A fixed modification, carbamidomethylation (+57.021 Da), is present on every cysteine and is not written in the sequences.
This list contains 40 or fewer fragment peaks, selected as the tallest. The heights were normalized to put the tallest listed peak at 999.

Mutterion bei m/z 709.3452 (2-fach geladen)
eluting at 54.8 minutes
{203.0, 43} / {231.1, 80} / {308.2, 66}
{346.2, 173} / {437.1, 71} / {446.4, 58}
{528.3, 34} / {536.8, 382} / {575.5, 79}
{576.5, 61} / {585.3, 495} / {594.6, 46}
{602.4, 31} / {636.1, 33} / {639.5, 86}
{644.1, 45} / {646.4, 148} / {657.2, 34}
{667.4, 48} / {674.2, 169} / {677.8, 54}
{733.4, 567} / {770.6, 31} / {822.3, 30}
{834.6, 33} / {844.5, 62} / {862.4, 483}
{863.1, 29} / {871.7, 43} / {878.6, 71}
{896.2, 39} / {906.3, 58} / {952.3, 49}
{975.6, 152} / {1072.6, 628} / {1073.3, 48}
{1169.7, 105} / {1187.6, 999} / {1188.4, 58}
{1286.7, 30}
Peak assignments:
- a2, 203.0
- b2, 231.1
- b3, 346.2
- y4, 446.4
- a5, 528.3
- y10 2+, 536.8
- y5, 575.5
- y11-H2O 2+, 585.3
- y12 2+, 644.1
- y6, 646.4
- b6-H2O, 667.4
- y7, 733.4
- y8-H2O, 844.5
- y8, 862.4
- y9, 975.6
- y10, 1072.6
- y11-H2O, 1169.7
- y11, 1187.6
- y12, 1286.7
Top hit: MVS(+27.99)PIESAEDLAK, probability 0.90
Precursor error: -3.4 ppm; Bond coverage: 9 of 12; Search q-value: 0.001; Precursor neutral mass: 1416.676 Da

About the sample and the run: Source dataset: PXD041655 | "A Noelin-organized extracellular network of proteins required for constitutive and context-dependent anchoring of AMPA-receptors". Organisms in this study: Mus musculus and Rattus norvegicus. Experimental condition: method: Orbitrap Elite, nanoLC-MS/MS, CID top-10, positive; genotype: Noelin-1/2/3 triple knockout; treatment: affinity purification with anti-GluA1-4 antibody mix. Proteins were cut into peptides with trypsin. The data were collected using CID fragmentation. The fragment scans are low resolution (about ±0.5 m/z).